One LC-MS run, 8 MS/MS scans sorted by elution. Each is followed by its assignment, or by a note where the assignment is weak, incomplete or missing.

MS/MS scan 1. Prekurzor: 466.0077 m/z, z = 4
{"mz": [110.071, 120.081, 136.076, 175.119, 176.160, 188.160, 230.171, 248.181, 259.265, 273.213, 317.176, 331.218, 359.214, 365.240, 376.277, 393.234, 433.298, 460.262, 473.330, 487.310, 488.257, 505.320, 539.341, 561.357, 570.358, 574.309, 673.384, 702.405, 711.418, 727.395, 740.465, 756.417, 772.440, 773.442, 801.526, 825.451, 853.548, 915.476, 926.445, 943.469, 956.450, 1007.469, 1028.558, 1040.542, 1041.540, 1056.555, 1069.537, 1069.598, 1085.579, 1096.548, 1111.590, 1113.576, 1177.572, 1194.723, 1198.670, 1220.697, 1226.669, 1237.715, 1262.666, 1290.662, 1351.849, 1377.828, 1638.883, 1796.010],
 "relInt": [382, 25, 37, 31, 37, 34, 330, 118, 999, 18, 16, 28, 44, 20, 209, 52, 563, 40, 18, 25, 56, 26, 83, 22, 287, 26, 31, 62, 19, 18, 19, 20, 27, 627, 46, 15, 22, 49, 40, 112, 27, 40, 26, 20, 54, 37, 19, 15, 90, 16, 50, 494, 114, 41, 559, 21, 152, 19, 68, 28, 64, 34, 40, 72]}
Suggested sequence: (+229.16)-EEM(+15.99)RSELGLHGK(+229.16) selected as M+1 0.99
Peak annotations:
| m/z | ion |
|---|---|
| 110.071 | imm(H) |
| 230.171 | intact tag |
| 331.218 | a1 |
| 359.214 | b1 |
| 376.277 | y1 |
| 433.298 | y2 |
| 460.262 | a2 |
| 488.257 | b2 |
| 570.358 | y3 |
| 727.395 | b4-64 |
| 740.465 | y5 |
| 853.548 | y6 |
| 943.469 | b6-64 |
| 1007.469 | b6 |
| 1056.555 | b7-64 |
| 1113.576 | b8-64 |
| 1177.572 | b8 |
| 1226.669 | b9-64 |
| 1262.666 | a9 |
| 1290.662 | b9 |

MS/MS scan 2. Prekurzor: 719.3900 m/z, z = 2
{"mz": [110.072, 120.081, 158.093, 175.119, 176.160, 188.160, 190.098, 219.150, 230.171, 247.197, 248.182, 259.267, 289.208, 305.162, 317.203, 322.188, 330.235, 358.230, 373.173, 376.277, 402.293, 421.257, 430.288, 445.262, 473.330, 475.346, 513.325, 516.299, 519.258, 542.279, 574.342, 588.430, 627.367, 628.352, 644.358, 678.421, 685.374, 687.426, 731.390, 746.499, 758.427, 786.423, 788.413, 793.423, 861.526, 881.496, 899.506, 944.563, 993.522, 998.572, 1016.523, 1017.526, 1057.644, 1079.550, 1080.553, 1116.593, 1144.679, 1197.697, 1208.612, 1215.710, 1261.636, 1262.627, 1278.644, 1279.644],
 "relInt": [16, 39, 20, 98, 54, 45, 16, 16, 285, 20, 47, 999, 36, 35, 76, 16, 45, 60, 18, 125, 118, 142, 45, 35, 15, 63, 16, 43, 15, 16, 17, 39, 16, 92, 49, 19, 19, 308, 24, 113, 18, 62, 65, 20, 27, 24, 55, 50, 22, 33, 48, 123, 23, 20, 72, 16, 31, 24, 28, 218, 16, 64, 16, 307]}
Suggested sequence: (+229.16)-QSAQSGIDVFR selected as M+1 0.99
Peak annotations:
| m/z | ion |
|---|---|
| 120.081 | imm(F) |
| 158.093 | y1-17 |
| 175.119 | y1 |
| 230.171 | intact tag |
| 305.162 | y2-17 |
| 322.188 | y2 |
| 330.235 | a1 |
| 358.230 | b1 |
| 421.257 | y3 |
| 445.262 | b2 |
| 516.299 | b3 |
| 519.258 | y4-17 |
| 644.358 | b4 |
| 731.390 | b5 |
| 788.413 | b6 |
| 793.423 | y7 |
| 1016.523 | b8 |
| 1017.526 | b8 isotope |
| 1079.550 | y10 |
| 1080.553 | y10 isotope |

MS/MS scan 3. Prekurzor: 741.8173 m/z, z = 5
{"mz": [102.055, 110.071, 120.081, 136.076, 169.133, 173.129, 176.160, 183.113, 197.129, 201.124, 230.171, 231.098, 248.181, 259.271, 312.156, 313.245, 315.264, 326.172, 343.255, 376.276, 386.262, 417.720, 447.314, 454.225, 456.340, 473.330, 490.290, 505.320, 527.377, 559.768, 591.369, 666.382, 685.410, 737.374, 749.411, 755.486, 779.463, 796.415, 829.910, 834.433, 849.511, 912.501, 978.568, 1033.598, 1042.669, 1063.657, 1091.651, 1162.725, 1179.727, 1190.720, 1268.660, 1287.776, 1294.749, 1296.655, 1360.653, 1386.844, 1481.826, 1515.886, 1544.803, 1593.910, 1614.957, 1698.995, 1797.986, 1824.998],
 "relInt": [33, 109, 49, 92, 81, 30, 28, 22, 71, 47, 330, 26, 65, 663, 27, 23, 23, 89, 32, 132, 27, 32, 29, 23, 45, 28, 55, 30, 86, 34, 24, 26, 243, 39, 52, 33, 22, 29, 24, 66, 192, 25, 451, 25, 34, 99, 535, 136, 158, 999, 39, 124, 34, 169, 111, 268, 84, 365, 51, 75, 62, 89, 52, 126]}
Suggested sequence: (+229.16)-FK(+229.16)DEIVPVEVTVTEIGEDHK(+229.16)PM(+15.99)EK(+229.16) selected as M+3 0.99
Peak annotations:
| m/z | ion |
|---|---|
| 102.055 | imm(E) |
| 110.071 | imm(H) |
| 120.081 | imm(F) |
| 169.133 | int VP-28 |
| 173.129 | int VT-28 |
| 183.113 | int VT-18 |
| 197.129 | int VP |
| 201.124 | int VT |
| 230.171 | intact tag |
| 231.098 | int TE |
| 326.172 | int PVE |
| 376.276 | y1 |
| 505.320 | y2 |
| 685.410 | b8-17^2 |
| 749.411 | y4 |
| 978.568 | b4 |
| 1042.669 | y5-64 |
| 1063.657 | a5 |
| 1091.651 | b5 |
| 1162.725 | a6 |
| 1179.727 | y6-64 |
| 1190.720 | b6 |
| 1287.776 | b7 |
| 1294.749 | y7-64 |
| 1386.844 | b8 |
| 1515.886 | b9 |
| 1593.910 | y10-64 |
| 1614.957 | b10 |

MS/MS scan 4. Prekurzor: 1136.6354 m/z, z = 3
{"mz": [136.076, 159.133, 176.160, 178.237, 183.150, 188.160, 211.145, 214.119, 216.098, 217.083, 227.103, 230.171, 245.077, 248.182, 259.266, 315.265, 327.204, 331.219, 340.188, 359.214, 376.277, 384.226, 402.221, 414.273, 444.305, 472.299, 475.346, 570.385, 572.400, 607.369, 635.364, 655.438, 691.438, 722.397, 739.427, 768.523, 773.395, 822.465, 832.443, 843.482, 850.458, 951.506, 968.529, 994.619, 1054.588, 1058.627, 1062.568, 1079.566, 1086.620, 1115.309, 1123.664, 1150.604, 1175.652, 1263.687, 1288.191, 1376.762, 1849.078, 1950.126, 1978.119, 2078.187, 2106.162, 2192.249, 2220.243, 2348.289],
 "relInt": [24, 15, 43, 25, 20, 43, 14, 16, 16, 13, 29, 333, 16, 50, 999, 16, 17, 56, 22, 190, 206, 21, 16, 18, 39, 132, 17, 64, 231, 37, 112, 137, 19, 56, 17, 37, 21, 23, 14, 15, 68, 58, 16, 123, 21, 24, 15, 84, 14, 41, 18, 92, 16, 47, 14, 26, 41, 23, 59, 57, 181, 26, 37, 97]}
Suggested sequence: (+229.16)-ELYSQTQAILNK(+229.16)EEIEPEIM(+15.99)PVK(+229.16) selected as M+2 0.95 or (+229.16)-ELYSQTQAILN(+0.98)K(+229.16)EEIEPEIM(+15.99)PVK(+229.16) selected as M+1 0.05
The extra dalton could be deamidation or an isotope peak.
Peak annotations for the first candidate:
| m/z | ion |
|---|---|
| 136.076 | imm(Y) |
| 216.098 | int SQ |
| 227.103 | int EP |
| 230.171 | intact tag |
| 331.219 | a1 |
| 340.188 | int IEP |
| 359.214 | b1 |
| 376.277 | y1 |
| 444.305 | a2 |
| 472.299 | b2 |
| 475.346 | y2 |
| 572.400 | y3 |
| 607.369 | a3 |
| 635.364 | b3 |
| 655.438 | y4-64 |
| 722.397 | b4 |
| 768.523 | y5-64 |
| 822.465 | a5 |
| 832.443 | b5-18 |
| 850.458 | b5 |
| 951.506 | b6 |
| 994.619 | y7-64 |
| 1058.627 | y7 |
| 1079.566 | b7 |
| 1123.664 | y8-64 |
| 1150.604 | b8 |
| 1263.687 | b9 |
| 1376.762 | b10 |
| 2106.162 | b14 |
| 2348.289 | b16 |

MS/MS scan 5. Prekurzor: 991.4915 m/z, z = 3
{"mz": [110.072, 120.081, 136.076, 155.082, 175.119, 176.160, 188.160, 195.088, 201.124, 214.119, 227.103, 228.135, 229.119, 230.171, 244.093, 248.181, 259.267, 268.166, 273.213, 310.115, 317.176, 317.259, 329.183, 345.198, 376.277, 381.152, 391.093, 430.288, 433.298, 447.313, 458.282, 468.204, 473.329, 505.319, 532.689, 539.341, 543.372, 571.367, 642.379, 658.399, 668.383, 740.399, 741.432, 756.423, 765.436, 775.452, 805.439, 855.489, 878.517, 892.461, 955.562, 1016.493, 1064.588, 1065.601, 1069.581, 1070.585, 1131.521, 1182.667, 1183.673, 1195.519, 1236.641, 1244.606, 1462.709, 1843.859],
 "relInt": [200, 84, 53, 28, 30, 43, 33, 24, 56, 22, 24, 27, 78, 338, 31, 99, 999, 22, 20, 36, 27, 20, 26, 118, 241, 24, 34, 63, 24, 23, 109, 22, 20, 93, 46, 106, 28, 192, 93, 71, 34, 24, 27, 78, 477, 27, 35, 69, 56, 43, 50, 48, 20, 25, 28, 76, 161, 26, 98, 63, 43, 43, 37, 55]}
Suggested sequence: (+229.16)-DIISM(+15.99)C(+57.02)DDLFAAHGDWLPEYK(+229.16) selected as M+2 0.99
Peak annotations:
| m/z | ion |
|---|---|
| 110.072 | imm(H) |
| 120.081 | imm(F) |
| 136.076 | imm(Y) |
| 230.171 | intact tag |
| 310.115 | int HGD |
| 345.198 | b1 |
| 376.277 | y1 |
| 381.152 | int AHGD |
| 391.093 | int C(+57.02)DD |
| 430.288 | a2 |
| 458.282 | b2 |
| 539.341 | y2 |
| 543.372 | a3 |
| 571.367 | b3 |
| 658.399 | b4 |
| 668.383 | y3 |
| 741.432 | b5-64 |
| 765.436 | y4 |
| 805.439 | b5 |
| 878.517 | y5 |
| 1016.493 | b7-64 |
| 1131.521 | b8-64 |
| 1195.519 | b8 |
| 1236.641 | y8 |
| 1244.606 | b9-64 |
| 1462.709 | b11-64 |

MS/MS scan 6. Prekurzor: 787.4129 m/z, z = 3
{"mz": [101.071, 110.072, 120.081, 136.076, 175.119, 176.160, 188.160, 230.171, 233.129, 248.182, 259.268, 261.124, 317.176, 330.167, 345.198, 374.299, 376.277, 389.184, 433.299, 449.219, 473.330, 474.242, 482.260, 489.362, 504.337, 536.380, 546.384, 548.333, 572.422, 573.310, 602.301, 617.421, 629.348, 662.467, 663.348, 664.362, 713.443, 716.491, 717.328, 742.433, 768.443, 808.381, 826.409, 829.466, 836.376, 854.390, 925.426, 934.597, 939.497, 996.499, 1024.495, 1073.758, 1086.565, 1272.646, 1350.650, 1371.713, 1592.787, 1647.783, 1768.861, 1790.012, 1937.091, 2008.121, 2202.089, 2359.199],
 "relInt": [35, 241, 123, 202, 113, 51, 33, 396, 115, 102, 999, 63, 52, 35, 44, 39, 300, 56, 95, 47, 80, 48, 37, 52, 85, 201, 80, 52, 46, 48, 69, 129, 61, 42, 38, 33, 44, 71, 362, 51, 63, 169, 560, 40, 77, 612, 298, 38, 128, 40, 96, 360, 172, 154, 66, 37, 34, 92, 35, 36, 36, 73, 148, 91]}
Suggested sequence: unknown

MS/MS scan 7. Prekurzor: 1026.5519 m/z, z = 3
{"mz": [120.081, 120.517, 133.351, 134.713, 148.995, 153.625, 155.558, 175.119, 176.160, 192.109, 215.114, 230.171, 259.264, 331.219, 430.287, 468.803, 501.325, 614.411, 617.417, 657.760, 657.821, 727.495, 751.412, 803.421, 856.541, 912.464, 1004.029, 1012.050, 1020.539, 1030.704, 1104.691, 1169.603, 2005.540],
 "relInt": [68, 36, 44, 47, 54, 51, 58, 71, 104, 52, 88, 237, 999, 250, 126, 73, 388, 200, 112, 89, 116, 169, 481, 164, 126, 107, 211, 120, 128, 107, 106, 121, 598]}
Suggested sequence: (+229.16)-TVAILEQLTEEQLDREIDLTSAFGR selected as M+1 0.90
Peak annotations:
| m/z | ion |
|---|---|
| 120.081 | imm(F) |
| 175.119 | y1 |
| 215.114 | y2-17 |
| 230.171 | intact tag |
| 331.219 | b1 |
| 430.287 | b2 |
| 501.325 | b3 |
| 614.411 | b4 |
| 727.495 | b5 |
| 751.412 | y7 |
| 856.541 | b6 |
| 1020.539 | precursor-17^3 |

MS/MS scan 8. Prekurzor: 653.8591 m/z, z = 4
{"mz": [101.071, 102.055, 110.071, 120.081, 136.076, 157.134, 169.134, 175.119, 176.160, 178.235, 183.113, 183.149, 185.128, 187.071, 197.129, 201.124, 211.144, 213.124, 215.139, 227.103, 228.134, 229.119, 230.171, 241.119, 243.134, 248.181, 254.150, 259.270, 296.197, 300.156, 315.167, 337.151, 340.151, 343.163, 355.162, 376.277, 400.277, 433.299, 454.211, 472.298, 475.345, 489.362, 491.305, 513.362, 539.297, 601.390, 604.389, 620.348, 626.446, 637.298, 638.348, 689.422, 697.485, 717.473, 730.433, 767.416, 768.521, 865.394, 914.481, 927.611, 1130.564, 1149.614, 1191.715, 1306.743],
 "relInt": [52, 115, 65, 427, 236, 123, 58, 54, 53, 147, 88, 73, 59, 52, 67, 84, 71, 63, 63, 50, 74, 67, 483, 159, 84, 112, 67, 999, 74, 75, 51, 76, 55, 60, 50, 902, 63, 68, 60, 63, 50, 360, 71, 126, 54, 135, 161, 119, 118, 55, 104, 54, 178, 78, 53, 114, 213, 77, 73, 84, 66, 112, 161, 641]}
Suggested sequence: (+229.16)-GLLLAAIEDNDPVFFFEDK(+229.16) selected as M+1 0.95
Peak annotations:
| m/z | ion |
|---|---|
| 102.055 | imm(E) |
| 120.081 | imm(F) |
| 230.171 | intact tag |
| 376.277 | y1 |
| 400.277 | b2 |
| 491.305 | y2 |
| 513.362 | b3 |
| 620.348 | y3 |
| 626.446 | b4 |
| 697.485 | b5 |
| 767.416 | y4 |
| 768.521 | b6 |
| 914.481 | y5 |

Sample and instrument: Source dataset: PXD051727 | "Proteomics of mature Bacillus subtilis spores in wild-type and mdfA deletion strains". Biological source: Bacillus subtilis PY79. Recorded for this sample: strain: PY79; material: mature spores; extract: high pH reversed-phase peptide fraction; fraction: 4. The protease here was trypsin. Data acquired on Orbitrap Fusion.